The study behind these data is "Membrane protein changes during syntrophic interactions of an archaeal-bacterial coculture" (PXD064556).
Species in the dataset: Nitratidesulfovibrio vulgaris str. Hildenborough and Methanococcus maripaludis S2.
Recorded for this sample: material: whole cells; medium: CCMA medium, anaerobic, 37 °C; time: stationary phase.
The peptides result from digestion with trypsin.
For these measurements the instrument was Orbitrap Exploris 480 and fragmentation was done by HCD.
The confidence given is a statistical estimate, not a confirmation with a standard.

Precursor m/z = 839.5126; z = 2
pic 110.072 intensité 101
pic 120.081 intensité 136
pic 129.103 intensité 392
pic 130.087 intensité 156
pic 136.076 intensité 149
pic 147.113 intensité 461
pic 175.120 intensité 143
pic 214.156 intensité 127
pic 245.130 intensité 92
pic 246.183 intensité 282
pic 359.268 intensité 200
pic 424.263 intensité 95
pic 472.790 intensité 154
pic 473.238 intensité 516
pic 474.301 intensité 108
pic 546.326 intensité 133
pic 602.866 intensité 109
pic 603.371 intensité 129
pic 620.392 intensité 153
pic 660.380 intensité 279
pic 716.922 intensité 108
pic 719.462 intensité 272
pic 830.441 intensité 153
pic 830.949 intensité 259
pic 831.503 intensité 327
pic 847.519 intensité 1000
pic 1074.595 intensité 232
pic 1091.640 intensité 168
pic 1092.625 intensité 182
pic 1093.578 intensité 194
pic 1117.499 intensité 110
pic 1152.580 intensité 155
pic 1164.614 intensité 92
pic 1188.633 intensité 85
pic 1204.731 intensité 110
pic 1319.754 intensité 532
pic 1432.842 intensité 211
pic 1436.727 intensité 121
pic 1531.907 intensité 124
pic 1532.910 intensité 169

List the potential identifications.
{"RVGPPIVQPFIDLVK": "secure, 99%"}

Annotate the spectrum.
147.113 -> y1; 246.183 -> y2; 359.268 -> y3; 831.503 -> y7; 620.392 -> b6; 719.462 -> b7; 847.519 -> b8; 424.263 -> b8²⁺; 472.790 -> b9²⁺; 1091.640 -> b10; 546.326 -> b10²⁺; 1204.731 -> b11; 602.866 -> b11²⁺; 1319.754 -> b12; 660.380 -> b12²⁺; 1432.842 -> b13; 716.922 -> b13²⁺; 1531.907 -> b14; 129.103 -> y1-H2O; 130.087 -> y1-NH3; 603.371 -> b6-NH3; 245.130 -> int(PF); 120.081 -> imm(F); 1532.910 -> b14 13C

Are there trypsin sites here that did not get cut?
1, namely after R1.

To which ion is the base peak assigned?
Assignment for m/z 847.519: b8, i.e. the first 8 residues (RVGPPIVQ), charge 1+.